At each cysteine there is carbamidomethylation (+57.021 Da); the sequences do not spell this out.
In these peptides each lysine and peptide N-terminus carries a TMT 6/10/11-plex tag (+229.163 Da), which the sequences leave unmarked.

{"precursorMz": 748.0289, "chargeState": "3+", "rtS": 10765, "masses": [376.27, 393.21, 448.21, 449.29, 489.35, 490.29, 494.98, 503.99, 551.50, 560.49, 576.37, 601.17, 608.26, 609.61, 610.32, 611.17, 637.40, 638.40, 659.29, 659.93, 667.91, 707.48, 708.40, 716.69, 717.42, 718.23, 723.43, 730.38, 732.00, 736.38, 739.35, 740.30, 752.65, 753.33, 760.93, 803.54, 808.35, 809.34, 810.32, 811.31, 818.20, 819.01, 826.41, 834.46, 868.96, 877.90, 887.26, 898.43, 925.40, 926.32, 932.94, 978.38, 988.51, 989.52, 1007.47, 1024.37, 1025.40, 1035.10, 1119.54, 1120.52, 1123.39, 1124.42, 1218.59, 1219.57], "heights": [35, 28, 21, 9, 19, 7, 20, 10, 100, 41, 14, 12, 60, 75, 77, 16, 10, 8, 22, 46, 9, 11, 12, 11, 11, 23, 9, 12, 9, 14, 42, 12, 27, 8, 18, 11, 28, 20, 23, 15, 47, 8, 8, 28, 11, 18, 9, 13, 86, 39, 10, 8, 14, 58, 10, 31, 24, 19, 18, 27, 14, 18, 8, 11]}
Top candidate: YPGCTPTIVVDAMCCLR 99%
PTMs: only the fixed ones | Calculated monoisotopic mass: 2241.0617 Da | Mass error: +1.4 ppm | Intensity explained: 50% | Protein's organism: Homo sapiens | Residues the ladder does not order: G3-T5, P6-I8, C15-R17
Fragment annotation: 551.50 is b8-H2O++ | 925.40 is y7 or y16++ | 610.32 is b9++ | 608.26 is y4 | 818.20 is b13++ | 739.35 is y5 | 560.49 is b8++ | 1024.37 is y8 | 808.35 is b5 | 393.21 is b1 | 752.65 is b12++ | 1025.40 is y8 13C | 810.32 is y6 | 659.29 is b10++ | 448.21 is y3 | 1119.54 is b8 | 811.31 is y6 13C | 1123.39 is y9 | 740.30 is y5 13C | 1219.57 is y10-NH3 | 449.29 is y3 13C | 1218.59 is b9 | 490.29 is b2

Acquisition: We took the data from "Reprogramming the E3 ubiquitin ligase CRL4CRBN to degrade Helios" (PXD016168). Sample: Homo sapiens. The sample: run type: fraction series; strain: Jurkat; material: cells; health: T-cell acute lymphoblastic leukemia cell line; time: 4 hours; tmt channels: vehicle (DMSO) x3, ALV1 1 µM, ALV2 1 µM; fraction: 4. Cleaved with trypsin. The instrument was Orbitrap Fusion Lumos, and the fragmentation method was CID. Expect fragment mass errors of up to 0.5 m/z.